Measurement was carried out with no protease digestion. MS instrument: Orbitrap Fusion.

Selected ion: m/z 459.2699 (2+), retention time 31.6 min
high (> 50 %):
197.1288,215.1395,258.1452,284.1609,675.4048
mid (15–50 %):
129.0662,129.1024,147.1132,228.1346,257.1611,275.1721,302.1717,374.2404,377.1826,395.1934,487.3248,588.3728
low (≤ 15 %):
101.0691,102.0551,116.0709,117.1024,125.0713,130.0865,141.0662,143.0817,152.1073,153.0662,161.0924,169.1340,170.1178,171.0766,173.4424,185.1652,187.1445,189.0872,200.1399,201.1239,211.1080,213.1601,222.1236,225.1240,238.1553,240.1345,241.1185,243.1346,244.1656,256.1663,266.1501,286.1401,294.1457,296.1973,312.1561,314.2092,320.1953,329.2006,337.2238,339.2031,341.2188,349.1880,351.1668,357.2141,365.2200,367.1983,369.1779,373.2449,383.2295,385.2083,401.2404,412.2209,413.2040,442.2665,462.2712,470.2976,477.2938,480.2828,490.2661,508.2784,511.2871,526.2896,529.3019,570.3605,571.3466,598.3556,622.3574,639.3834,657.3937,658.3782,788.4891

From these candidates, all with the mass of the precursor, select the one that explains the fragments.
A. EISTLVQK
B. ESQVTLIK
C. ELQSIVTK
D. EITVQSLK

Pick A, EISTLVQK. b and y ions matched in the spectrum: 9 for A, 2 for B, 4 for C and 4 for D.

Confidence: 0.99
Ion assignments: 102.06 a1, 129.10 y1-H2O, 130.09 y1-NH3, 147.11 y1, 161.09 internal-ST-CO, 171.08 internal-ST-H2O, 185.17 internal-LV-CO, 189.09 internal-ST, 200.14 internal-VQ-CO, 201.12 internal-IS, 213.16 internal-LV, 215.14 a2, 225.12 b2-H2O, 228.13 internal-VQ, 243.13 b2, 244.17 y4 2+, 257.16 y2-H2O, 258.15 y2-NH3, 275.17 y2, 296.20 internal-TLV-H2O, 302.17 a3, 312.16 b3-H2O, 314.21 internal-TLV, 329.20 y6-H2O 2+, 341.22 internal-LVQ, 357.21 y3-NH3, 374.24 y3, 401.24 internal-STLV, 413.20 b4-H2O, 442.27 internal-TLVQ, 470.30 y4-NH3, 487.32 y4, 526.29 b5-H2O, 570.36 y5-H2O, 571.35 y5-NH3, 588.37 y5, 657.39 y6-H2O, 658.38 y6-NH3, 675.40 y6, 788.49 y7